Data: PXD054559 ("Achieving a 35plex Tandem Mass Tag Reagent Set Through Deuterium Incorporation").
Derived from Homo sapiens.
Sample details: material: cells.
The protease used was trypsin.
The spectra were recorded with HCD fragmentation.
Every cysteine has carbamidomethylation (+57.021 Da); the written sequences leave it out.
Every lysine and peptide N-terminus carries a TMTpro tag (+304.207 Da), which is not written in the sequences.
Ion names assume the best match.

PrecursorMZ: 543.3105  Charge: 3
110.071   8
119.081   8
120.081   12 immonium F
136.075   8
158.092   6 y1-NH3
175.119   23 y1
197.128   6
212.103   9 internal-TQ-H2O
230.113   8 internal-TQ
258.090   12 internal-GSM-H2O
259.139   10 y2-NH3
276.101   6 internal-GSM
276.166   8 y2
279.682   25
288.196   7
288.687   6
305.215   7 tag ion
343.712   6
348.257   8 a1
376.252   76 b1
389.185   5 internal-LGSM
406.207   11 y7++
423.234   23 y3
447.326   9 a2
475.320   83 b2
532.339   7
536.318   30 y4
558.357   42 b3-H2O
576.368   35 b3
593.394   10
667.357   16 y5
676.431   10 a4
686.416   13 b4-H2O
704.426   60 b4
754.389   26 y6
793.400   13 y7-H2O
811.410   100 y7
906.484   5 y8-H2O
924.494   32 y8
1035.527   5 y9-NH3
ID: AVTQLGSMLFTR, secure
Molecular formula: C66[13C]7H123N17[15N]2O20S; Monoisotopic mass: 1626.9088 Da; Error: +0.5 ppm; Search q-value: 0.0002; Protein match: O-phosphoseryl-tRNA(Sec) selenium transferase (SEPSECS, Q9HD40)